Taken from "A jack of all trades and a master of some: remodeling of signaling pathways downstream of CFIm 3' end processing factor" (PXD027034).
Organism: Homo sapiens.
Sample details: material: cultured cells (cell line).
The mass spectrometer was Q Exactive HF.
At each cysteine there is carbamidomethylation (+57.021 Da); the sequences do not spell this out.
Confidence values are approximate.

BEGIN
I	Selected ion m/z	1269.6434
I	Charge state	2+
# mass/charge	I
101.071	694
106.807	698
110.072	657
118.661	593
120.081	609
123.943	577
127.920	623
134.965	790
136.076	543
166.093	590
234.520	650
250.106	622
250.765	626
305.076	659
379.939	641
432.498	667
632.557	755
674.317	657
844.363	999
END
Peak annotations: no ion series assigned
Rank 1: unknown
Precursor neutral mass: 2537.272 Da